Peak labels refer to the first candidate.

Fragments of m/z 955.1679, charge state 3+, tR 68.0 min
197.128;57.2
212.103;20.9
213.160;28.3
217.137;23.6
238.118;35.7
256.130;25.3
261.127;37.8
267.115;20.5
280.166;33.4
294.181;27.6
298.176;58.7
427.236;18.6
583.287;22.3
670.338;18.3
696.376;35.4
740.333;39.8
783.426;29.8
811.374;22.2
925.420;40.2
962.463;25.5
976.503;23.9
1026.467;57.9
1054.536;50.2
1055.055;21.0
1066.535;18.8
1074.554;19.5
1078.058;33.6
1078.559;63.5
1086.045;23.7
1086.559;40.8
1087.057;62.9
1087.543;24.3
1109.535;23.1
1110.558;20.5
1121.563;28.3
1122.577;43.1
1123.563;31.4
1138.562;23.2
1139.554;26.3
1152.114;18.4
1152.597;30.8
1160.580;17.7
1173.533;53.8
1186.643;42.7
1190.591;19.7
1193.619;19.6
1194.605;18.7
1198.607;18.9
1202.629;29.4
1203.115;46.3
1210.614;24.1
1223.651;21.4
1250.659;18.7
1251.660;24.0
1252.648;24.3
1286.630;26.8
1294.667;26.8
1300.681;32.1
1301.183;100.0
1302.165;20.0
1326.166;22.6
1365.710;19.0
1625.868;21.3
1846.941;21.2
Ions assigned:
1026.467 → y9
1173.533 → y10
925.420 → y8
740.333 → y6
696.376 → b7
213.160 → b2
294.181 → y2
1286.630 → y11
962.463 → y9-CH4SO
1109.535 → y10-CH4SO
1326.166 → y24²⁺
811.374 → y7
1198.607 → y21²⁺
Best hit: IVPSAPMVIKDDPTLLFTNAGM(ox)NQFK - very likely, 90%
PTMs: oxidation on M22 | Chemical formula: C129H207N31O38S2 | Calculated monoisotopic mass: 2862.4660 Da | Error: +5.5 ppm | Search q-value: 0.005 | Residues the ladder does not order: I1-V2, P3-A5, P6-M7, V8-L15, G21-Q24, F25-K26

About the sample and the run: This one is from Maribacter sp. MAR_2009_72. Experimental condition: strain: MAR_2009_72 (DSM 29384); material: cells; medium: HaHa_100V with 0.3 g/L casamino acids; treatment: galactose; dose: 2 g/L; time: harvest at OD600 0.25. Digestion: trypsin. The fragmentation method was HCD, and the measurements were made on Q Exactive HF.